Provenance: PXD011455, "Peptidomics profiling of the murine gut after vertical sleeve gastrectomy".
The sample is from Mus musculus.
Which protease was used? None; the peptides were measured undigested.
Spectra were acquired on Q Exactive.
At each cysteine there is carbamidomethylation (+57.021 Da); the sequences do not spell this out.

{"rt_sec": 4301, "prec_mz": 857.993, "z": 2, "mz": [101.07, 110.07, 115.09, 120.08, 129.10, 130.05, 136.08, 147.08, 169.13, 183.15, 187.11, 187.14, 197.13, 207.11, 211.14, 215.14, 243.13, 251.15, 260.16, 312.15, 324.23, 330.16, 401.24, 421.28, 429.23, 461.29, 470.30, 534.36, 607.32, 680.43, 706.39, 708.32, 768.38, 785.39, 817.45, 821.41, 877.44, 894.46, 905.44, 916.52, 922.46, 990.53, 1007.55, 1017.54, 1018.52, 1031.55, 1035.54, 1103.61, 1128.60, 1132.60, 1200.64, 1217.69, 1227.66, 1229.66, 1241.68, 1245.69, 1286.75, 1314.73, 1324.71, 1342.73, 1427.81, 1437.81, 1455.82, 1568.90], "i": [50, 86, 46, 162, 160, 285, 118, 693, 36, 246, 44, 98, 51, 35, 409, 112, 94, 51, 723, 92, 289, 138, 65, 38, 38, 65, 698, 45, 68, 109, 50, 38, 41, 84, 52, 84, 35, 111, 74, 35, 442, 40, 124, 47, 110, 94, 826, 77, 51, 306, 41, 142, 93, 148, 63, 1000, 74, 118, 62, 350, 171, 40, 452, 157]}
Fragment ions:
147.08: y1 +Q
260.16: y2 +L
470.30: y4 +PL
680.43: y6 +PL
1286.75: y11
215.14: b2 +LT
330.16: b3 +D
429.23: b4 +V
785.39: b7 +ENL
922.46: b8 +H
1035.54: b9 +L
1132.60: b10 +P
1245.69: b11 +L
1342.73: b12 +P
1455.82: b13 +L
1568.90: b14 +L
130.05: y1-17
243.13: y2-17
197.13: b2-18
312.15: b3-18
768.38: b7-17
905.44: b8-17
1017.54: b9-18
1018.52: b9-17
1227.66: b11-18
1437.81: b13-18
187.14: a2
401.24: a4
894.46: a8
1007.55: a9
1217.69: a11
1314.73: a12
1427.81: a13
183.15: internal-LP-28
211.14: internal-LP
251.15: internal-LH
324.23: internal-LPL
421.28: internal-LPLP
461.29: internal-LHLP
534.36: internal-PLPLL
101.07: imm Q
110.07: imm H
Best candidate: LTDVENLHLPLPLLQ - 99%
Explained intensity: 86% | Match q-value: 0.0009 | From protein: Beta-casein (CSN2, P02666) | Protein positions: 142-156 | Protein's organism: Bos taurus | Observed mass: 1713.971 Da